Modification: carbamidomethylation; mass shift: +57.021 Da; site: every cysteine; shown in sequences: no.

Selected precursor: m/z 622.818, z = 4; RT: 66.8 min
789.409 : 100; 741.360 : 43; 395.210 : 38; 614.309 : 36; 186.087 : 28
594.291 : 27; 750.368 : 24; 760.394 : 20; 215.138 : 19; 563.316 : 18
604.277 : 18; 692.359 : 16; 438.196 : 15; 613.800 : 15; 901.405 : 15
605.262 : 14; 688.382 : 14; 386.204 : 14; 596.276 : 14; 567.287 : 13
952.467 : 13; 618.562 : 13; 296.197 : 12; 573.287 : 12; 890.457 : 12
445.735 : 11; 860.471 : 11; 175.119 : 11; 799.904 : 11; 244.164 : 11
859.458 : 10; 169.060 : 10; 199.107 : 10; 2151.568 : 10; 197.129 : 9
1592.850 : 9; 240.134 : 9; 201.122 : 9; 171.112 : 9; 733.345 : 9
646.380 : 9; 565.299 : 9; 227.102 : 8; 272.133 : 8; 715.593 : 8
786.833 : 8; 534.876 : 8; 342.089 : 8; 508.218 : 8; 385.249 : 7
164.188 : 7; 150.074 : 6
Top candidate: DRPKPVQQYDQGSVTPETTVSR
Certainty: 90%
Modified residues: none | Elemental formula: C105H170N32O38 | Backbone bonds with an ion: 9 of 21
Assignments:
171.112	int(TP-CO)
175.119	y(1)
186.087	int(QG)
197.129	int(PV)
199.107	int(TP)
201.122	int(VT)
227.102	int(PE)
272.133	b(2)
386.204	y(7)-H2O++
395.210	y(7)++
445.735	y(8)++
563.316	y(5)
567.287	y(11)++
614.309	b(10)++
618.562	parent-NH3++++
692.359	y(6)
741.360	b(13)-H2O++
750.368	b(13)++
789.409	y(7)
799.904	b(14)++
890.457	y(8)

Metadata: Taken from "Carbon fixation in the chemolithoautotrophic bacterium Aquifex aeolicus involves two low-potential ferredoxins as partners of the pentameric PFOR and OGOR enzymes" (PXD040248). Biological source: Aquifex aeolicus. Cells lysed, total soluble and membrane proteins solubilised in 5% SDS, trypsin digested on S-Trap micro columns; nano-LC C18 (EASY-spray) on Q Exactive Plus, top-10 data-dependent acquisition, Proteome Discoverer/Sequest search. Sample details: strain: VF5; material: cells; medium: SME mineral medium with thiosulfate under H2/CO2; time: late exponential phase; extract: total protein extract (5% SDS), S-Trap digestion. The digesting enzyme was trypsin. Acquired with HCD fragmentation.